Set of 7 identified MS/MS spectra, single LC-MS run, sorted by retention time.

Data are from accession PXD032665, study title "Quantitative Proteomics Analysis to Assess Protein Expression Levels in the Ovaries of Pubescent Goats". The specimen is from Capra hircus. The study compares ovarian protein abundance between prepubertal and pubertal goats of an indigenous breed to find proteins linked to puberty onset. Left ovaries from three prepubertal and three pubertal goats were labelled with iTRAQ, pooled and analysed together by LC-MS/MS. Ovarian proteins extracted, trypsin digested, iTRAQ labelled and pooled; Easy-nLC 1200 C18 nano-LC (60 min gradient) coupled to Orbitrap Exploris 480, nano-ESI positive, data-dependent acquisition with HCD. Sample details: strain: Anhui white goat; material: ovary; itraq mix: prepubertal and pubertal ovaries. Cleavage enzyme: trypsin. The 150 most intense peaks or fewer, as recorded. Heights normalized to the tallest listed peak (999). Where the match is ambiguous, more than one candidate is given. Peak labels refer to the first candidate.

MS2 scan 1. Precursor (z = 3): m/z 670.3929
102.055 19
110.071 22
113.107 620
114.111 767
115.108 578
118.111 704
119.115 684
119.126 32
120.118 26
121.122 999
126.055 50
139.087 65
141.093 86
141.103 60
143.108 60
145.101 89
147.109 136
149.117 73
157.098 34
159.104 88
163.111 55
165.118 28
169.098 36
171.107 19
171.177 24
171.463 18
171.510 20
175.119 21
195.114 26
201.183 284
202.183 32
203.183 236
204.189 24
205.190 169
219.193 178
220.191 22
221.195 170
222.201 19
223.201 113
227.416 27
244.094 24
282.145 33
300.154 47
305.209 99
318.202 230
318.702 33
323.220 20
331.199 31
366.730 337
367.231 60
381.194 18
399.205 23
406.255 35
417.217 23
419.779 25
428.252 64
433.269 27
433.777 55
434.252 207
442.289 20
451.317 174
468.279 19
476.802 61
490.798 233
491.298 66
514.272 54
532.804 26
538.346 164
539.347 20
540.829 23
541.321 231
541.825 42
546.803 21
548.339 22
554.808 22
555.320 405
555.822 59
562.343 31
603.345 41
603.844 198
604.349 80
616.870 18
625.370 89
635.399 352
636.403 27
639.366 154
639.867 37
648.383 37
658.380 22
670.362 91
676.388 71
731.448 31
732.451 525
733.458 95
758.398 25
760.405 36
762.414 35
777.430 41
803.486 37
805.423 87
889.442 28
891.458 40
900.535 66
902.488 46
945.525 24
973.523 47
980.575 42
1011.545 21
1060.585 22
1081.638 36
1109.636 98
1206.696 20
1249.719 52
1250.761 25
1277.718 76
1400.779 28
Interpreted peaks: 451.317: y1 +K[iTRAQ8plex]; 538.346: y2 +S; 635.399: y3 +P; 318.202: y3^2; 732.451: y4 +P; 366.730: y4^2; 803.486: y5 +A; 900.535: y6 +P; 434.252: b1 +[iTRAQ8plex]-E; 433.777: b2^2 +K[iTRAQ8plex]; 980.575: b3 +N; 490.798: b3^2; 1109.636: b4 +E; 555.320: b4^2; 1206.696: b5 +P; 603.844: b5^2; 1277.718: b6 +A; 639.366: b6^2; 546.803: b4-17^2; 406.255: a1; 1081.638: a4; 1249.719: a6; 169.098: PA internal; 282.145: PPS internal; 658.380: K[iTRAQ8plex]NE-18 internal; 676.388: K[iTRAQ8plex]NE internal; 102.055: immonium E; 305.209: cleaved tag; 113.107: reporter ion; 114.111: reporter ion; 115.108: reporter ion; 118.111: reporter ion; 119.115: reporter ion; 120.118: reporter ion; 121.122: reporter ion; 318.702: y3^2 iso1; 367.231: y4^2 iso1; 491.298: b3^2 iso1; 539.347: y2 iso1; 555.822: b4^2 iso1; 604.349: b5^2 iso1; 636.403: y3 iso1; 639.867: b6^2 iso1; 733.458: y4 iso1
Best candidate: [iTRAQ8plex]-EK[iTRAQ8plex]NEPAPPSK[iTRAQ8plex]
Confidence in the match: 99%

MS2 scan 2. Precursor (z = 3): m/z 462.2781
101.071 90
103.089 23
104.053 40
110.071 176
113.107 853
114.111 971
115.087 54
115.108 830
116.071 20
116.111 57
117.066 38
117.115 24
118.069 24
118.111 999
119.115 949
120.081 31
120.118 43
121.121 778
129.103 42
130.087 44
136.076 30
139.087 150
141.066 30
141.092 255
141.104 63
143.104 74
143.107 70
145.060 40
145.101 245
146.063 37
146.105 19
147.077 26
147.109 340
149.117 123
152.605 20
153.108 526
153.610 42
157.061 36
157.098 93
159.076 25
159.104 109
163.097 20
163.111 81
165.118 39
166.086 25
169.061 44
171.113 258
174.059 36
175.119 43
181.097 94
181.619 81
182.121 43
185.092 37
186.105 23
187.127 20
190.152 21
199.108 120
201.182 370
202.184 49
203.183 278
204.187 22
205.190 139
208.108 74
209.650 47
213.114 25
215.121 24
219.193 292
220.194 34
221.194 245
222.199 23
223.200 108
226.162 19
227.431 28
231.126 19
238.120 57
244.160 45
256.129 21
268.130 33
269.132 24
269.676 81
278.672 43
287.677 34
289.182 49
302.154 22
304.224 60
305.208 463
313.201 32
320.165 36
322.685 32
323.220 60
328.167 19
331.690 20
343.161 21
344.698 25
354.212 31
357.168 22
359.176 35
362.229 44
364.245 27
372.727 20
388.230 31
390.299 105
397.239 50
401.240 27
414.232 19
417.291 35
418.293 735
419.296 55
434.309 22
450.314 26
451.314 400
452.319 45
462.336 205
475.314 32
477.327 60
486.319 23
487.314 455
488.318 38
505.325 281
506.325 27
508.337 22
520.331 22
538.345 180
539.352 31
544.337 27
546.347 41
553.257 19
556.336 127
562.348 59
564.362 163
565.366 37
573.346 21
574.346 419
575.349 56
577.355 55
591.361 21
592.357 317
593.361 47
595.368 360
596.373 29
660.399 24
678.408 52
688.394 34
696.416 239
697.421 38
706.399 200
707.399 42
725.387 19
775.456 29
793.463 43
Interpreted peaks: 451.314: y1 +K[iTRAQ8plex]; 226.162: y1^2; 538.345: y2 +S; 269.676: y2^2; 595.368: y3 +G; 696.416: y4 +T; 793.463: y5 +P; 397.239: y5^2; 418.293: b1 +[iTRAQ8plex]-I; 505.325: b2 +S; 592.357: b3 +S; 520.331: y2-18; 577.355: y3-18; 289.182: y3-18^2; 678.408: y4-18; 775.456: y5-18; 388.230: y5-18^2; 487.314: b2-18; 574.346: b3-18; 390.299: a1; 477.327: a2; 564.362: a3; 256.129: PTG internal; 305.208: cleaved tag; 113.107: reporter ion; 114.111: reporter ion; 115.108: reporter ion; 116.111: reporter ion; 117.115: reporter ion; 118.111: reporter ion; 119.115: reporter ion; 120.118: reporter ion; 121.121: reporter ion; 419.296: b1 iso1; 452.319: y1 iso1; 488.318: b2-18 iso1; 506.325: b2 iso1; 539.352: y2 iso1; 565.366: a3 iso1; 575.349: b3-18 iso1; 593.361: b3 iso1; 596.373: y3 iso1; 697.421: y4 iso1
Best candidate: [iTRAQ8plex]-ISSPTGSK[iTRAQ8plex]
Confidence in the match: 99%

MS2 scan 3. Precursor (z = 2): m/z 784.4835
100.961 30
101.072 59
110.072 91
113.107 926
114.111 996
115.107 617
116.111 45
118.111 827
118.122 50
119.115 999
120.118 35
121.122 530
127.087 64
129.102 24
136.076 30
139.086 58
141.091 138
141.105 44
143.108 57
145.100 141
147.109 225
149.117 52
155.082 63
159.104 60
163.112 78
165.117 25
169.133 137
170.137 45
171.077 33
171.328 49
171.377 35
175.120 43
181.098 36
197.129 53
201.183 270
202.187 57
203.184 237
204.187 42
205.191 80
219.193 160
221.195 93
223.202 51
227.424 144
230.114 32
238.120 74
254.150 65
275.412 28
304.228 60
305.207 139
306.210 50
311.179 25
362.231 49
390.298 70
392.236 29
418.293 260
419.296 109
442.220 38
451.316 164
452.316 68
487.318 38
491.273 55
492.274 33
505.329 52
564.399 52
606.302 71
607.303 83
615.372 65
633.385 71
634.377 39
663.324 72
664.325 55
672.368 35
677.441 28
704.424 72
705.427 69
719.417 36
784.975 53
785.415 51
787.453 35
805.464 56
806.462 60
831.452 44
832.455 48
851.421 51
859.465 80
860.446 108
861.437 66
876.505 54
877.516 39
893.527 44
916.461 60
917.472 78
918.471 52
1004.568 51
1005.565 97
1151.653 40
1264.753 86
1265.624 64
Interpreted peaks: 451.316: y1 +K[iTRAQ8plex]; 564.399: y2 +I; 418.293: b1 +[iTRAQ8plex]-I; 505.329: b2 +S; 633.385: b3 +Q; 704.424: b4 +A; 805.464: b5 +T; 876.505: b6 +A; 1004.568: b7 +Q; 487.318: b2-18; 615.372: b3-18; 787.453: b5-18; 859.465: b6-17; 390.298: a1; 101.072: immonium Q; 113.107: reporter ion; 114.111: reporter ion; 115.107: reporter ion; 116.111: reporter ion; 118.111: reporter ion; 118.122: reporter ion; 119.115: reporter ion; 120.118: reporter ion; 121.122: reporter ion; 419.296: b1 iso1; 452.316: y1 iso1
Best candidate: [iTRAQ8plex]-ISQATAQIK[iTRAQ8plex]
Confidence in the match: 99%

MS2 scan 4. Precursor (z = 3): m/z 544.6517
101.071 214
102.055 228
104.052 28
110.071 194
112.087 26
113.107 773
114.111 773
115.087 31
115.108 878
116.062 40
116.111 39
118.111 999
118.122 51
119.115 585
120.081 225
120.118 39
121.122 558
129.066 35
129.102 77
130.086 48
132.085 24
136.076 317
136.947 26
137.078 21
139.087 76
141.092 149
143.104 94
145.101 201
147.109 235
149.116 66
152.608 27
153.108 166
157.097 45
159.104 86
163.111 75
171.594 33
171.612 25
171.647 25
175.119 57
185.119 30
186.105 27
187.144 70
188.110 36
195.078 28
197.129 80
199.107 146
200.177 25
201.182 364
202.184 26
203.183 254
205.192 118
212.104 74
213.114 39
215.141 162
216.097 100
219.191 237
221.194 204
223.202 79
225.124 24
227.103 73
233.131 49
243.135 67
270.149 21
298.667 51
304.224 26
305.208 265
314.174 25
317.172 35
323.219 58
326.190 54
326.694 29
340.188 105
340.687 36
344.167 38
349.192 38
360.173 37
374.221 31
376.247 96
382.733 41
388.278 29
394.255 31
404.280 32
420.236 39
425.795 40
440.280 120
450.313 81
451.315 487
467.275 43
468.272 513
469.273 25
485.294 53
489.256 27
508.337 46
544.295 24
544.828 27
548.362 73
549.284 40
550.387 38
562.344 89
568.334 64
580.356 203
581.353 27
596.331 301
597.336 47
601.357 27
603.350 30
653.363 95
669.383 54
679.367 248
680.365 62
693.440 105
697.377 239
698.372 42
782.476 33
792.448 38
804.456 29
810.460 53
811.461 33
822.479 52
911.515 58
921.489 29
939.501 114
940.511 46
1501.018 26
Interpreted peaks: 451.315: y1 +K[iTRAQ8plex]; 580.356: y2 +E; 693.440: y3 +L; 822.479: y4 +E; 468.272: b1 +[iTRAQ8plex]-Y; 596.331: b2 +Q; 697.377: b3 +T; 810.460: b4 +L; 939.501: b5 +E; 562.344: y2-18; 679.367: b3-18; 792.448: b4-18; 921.489: b5-18; 440.280: a1; 568.334: a2; 669.383: a3; 101.071: immonium Q; 102.055: immonium E; 136.076: immonium Y; 305.208: cleaved tag; 113.107: reporter ion; 114.111: reporter ion; 115.108: reporter ion; 116.111: reporter ion; 118.111: reporter ion; 118.122: reporter ion; 119.115: reporter ion; 120.118: reporter ion; 121.122: reporter ion; 137.078: immonium Y iso1; 469.273: b1 iso1; 597.336: b2 iso1; 680.365: b3-18 iso1; 811.461: b4 iso1; 940.511: b5 iso1
Best candidate: [iTRAQ8plex]-YQTLELEK[iTRAQ8plex]
Confidence in the match: 99%

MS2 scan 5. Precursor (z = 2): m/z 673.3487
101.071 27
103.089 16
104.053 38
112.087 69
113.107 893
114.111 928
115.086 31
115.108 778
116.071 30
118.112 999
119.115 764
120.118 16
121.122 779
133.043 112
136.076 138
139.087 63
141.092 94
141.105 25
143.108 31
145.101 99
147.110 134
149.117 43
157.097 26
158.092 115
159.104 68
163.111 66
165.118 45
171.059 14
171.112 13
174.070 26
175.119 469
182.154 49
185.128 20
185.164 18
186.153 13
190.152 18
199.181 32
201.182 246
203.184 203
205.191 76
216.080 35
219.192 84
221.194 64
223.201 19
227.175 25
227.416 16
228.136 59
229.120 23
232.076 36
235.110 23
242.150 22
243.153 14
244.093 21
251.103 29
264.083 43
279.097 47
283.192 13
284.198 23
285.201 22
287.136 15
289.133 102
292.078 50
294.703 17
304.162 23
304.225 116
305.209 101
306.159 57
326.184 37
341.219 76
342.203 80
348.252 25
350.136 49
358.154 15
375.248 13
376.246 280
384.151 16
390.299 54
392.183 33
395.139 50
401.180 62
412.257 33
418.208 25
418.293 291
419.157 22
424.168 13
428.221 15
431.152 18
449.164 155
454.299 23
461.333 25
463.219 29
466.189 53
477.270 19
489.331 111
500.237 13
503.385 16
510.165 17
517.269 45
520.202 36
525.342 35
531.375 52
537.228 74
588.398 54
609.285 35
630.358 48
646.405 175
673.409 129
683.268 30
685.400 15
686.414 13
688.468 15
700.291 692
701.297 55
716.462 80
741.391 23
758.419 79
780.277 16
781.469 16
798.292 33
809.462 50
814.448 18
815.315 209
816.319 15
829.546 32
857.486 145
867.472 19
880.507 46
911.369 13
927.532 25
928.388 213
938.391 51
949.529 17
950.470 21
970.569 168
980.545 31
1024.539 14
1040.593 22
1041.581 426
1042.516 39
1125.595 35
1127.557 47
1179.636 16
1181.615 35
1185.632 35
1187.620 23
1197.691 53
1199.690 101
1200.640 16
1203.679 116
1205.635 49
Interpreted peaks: 175.119: y1 +R; 306.159: y2 +M; 466.189: y3 +C[Carbamidomethyl]; 537.228: y4 +A; 700.291: y5 +Y; 815.315: y6 +D; 928.388: y7 +I; 418.293: b1 +[iTRAQ8plex]-L; 531.375: b2 +I; 646.405: b3 +D; 809.462: b4 +Y; 880.507: b5 +A; 158.092: y1-17; 289.133: y2-17; 449.164: y3-17; 520.202: y4-17; 683.268: y5-17; 798.292: y6-17; 911.369: y7-17; 390.299: a1; 503.385: a2; 781.469: a4; 350.136: DYA internal; 392.183: IDY internal; 395.139: YAC[Carbamidomethyl] internal; 463.219: IDYA internal; 510.165: DYAC[Carbamidomethyl] internal; 104.053: immonium M; 112.087: immonium R-17; 133.043: immonium C(cam); 136.076: immonium Y; 113.107: reporter ion; 114.111: reporter ion; 115.108: reporter ion; 118.112: reporter ion; 119.115: reporter ion; 120.118: reporter ion; 121.122: reporter ion; 701.297: y5 iso1; 816.319: y6 iso1
Best candidate: [iTRAQ8plex]-LIDYAC[Carbamidomethyl]MR
Confidence in the match: 99%
Likely interfering peptide: [iTRAQ8plex]-AIVQLVNER, charge 2, m/z 673.41; its peaks: 304.162: y2; 489.331: b2; 517.269: y4; 588.398: b3; 630.358: y5; 716.462: b4; 829.546: b5; 857.486: y7; 970.569: y8

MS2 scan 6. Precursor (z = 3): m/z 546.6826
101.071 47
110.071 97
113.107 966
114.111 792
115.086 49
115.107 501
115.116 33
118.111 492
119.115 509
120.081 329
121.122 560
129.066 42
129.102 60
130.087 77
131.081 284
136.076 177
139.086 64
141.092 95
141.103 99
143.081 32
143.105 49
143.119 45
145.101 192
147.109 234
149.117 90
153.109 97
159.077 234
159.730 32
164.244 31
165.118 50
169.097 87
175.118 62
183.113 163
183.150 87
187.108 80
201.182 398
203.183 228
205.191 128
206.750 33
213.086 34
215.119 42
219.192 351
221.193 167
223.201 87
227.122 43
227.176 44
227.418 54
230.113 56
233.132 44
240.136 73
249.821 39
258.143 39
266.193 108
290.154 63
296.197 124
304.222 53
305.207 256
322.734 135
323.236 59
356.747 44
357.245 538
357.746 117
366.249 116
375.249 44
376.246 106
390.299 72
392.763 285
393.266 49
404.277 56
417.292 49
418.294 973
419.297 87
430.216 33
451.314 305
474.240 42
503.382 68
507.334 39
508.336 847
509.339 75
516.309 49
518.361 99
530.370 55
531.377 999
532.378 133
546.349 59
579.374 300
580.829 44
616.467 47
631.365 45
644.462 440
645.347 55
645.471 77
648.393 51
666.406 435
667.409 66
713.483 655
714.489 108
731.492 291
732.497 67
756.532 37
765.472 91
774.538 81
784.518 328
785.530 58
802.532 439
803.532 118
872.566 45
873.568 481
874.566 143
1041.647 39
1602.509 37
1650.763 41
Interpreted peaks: 451.314: y1 +K[iTRAQ8plex]; 508.336: y2 +G; 579.374: y3 +A; 666.406: y4 +S; 765.472: y5 +V; 418.294: b1 +[iTRAQ8plex]-L; 531.377: b2 +L; 644.462: b3 +L; 731.492: b4 +S; 802.532: b5 +A; 873.568: b6 +A; 648.393: y4-18; 713.483: b4-18; 784.518: b5-18; 1041.647: b8-18; 390.299: a1; 503.382: a2; 616.467: a3; 774.538: a5; 101.071: AG-28 internal; 115.086: AA-28 internal; 129.066: AG internal; 131.081: SA-28 internal; 143.081: AA internal; 159.077: SA internal; 169.097: VS-18 internal; 187.108: VS internal; 227.176: LL internal; 230.113: SAA internal; 258.143: AVS internal; 113.107: reporter ion; 114.111: reporter ion; 115.107: reporter ion; 115.116: reporter ion; 118.111: reporter ion; 119.115: reporter ion; 121.122: reporter ion; 419.297: b1 iso1; 509.339: y2 iso1; 532.378: b2 iso1; 645.471: b3 iso1; 667.409: y4 iso1; 714.489: b4-18 iso1; 732.497: b4 iso1; 803.532: b5 iso1; 874.566: b6 iso1
Best candidate: [iTRAQ8plex]-LLLSAAVSAGK[iTRAQ8plex]
Confidence in the match: 99%

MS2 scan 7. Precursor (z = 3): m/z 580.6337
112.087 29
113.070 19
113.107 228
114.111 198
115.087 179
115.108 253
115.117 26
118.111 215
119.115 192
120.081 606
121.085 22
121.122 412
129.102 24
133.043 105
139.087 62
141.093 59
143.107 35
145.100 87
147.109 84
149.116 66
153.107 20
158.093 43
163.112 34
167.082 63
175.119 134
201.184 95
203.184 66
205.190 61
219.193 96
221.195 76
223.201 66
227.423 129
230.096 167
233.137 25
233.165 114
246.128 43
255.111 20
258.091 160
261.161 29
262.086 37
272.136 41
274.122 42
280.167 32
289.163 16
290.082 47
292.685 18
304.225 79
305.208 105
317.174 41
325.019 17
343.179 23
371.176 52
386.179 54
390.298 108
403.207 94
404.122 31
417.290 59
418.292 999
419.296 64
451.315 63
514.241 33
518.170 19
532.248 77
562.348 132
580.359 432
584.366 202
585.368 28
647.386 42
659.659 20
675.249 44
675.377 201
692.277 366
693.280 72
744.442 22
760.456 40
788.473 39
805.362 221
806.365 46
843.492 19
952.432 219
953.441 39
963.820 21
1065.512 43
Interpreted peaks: 175.119: y1 +R; 289.163: y2 +N; 403.207: y3 +N; 532.248: y4 +E; 692.277: y5 +C[Carbamidomethyl]; 805.362: y6 +I; 952.432: y7 +F; 1065.512: y8 +I; 418.292: b1 +[iTRAQ8plex]-L; 675.377: b3 +PC[Carbamidomethyl]; 788.473: b4 +I; 158.093: y1-17; 272.136: y2-17; 386.179: y3-17; 514.241: y4-18; 675.249: y5-17; 390.298: a1; 647.386: a3; 230.096: PC[Carbamidomethyl]-28 internal; 233.165: IF-28 internal; 246.128: C[Carbamidomethyl]I-28 internal; 258.091: PC[Carbamidomethyl] internal; 261.161: IF internal; 262.086: C[Carbamidomethyl]E-28 internal; 274.122: C[Carbamidomethyl]I internal; 290.082: C[Carbamidomethyl]E internal; 371.176: PC[Carbamidomethyl]I internal; 404.122: C[Carbamidomethyl]EN internal; 518.170: C[Carbamidomethyl]ENN internal; 112.087: immonium R-17; 133.043: immonium C(cam); 113.107: reporter ion; 114.111: reporter ion; 115.108: reporter ion; 115.117: reporter ion; 118.111: reporter ion; 119.115: reporter ion; 121.122: reporter ion; 419.296: b1 iso1; 693.280: y5 iso1; 806.365: y6 iso1; 953.441: y7 iso1
Best candidate: [iTRAQ8plex]-LPC[Carbamidomethyl]IFIC[Carbamidomethyl]ENNR
Confidence in the match: 99%